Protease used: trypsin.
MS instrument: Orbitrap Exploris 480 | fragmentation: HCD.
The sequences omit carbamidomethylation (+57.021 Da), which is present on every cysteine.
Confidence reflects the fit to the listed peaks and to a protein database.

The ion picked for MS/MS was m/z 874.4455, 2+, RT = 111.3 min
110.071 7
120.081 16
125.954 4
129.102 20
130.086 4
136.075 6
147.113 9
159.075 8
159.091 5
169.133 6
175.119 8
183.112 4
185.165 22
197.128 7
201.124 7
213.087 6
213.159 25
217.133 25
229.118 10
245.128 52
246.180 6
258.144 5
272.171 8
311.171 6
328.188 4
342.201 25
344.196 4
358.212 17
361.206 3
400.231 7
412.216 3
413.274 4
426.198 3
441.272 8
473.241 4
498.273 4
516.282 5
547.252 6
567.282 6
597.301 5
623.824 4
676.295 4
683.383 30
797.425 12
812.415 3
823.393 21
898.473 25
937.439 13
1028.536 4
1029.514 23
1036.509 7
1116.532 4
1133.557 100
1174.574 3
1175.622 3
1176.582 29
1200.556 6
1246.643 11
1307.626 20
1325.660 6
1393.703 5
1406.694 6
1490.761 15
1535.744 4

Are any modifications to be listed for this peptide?
Modifications to report: none.

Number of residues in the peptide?
It contains 15 residues.

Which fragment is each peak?
y1 175.12
y2 272.17
y3 400.23
y6 683.38
y7 797.43
y8 898.47
y9 1029.51
y10 1176.58
y11 1307.63
y12 1406.69
y13 1535.74
b2 213.16
b3 342.20
b4 441.27
a2 185.17
a4 413.27
internal VEV 328.19
internal PSVQ 412.22
Imm-F 120.08

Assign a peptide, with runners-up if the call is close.
* LVEVMFMTNPSVQPR - 99%

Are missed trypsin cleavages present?
There are none.